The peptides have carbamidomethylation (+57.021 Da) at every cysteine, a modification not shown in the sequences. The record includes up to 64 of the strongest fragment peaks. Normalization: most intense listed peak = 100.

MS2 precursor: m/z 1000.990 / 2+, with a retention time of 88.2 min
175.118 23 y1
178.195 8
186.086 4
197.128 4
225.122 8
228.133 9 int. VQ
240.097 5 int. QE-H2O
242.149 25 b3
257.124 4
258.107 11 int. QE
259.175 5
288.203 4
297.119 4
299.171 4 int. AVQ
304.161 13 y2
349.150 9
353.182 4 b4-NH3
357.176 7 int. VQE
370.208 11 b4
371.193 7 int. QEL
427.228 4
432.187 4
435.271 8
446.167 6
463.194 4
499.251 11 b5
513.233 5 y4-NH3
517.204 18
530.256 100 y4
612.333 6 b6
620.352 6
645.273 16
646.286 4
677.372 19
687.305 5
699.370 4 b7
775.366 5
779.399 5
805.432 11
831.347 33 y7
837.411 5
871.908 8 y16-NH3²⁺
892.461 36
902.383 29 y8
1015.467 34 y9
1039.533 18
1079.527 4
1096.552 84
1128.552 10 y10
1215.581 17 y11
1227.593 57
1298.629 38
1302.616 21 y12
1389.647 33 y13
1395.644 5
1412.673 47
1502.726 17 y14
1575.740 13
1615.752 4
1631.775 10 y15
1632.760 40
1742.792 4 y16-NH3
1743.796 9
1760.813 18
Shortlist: {"AAVQELSSSILAGEDPEER": 0.99}
Molecular formula: C83H137N23O34
Calculated mass: 1999.9698 Da
Matched intensity: 46%
Cleavages seen: 13 of 18
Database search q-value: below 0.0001
Measured neutral mass: 1999.965 Da
Residues the ladder does not order: A1-V3, G13-D15, P16-E17
Further peaks fit a co-eluting peptide: LQQGYNAMGFSQGGQFLR (2+), giving y2 288.203, b4 427.228, y3 435.271, y5 620.352, y6 677.372, y7 805.432, y8 892.461, y9 1039.533, y10 1096.552, y11 1227.593, y12 1298.629, y13 1412.673, y14 1575.740, y15 1632.760, y16 1760.813

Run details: Biological source: Homo sapiens. Experimental condition: material: retinal pigment epithelium, organelle-enriched fraction; clinical group: early AMD (Minnesota Grading System stage 2). The protease here was trypsin. Instrument used: Orbitrap Fusion Lumos.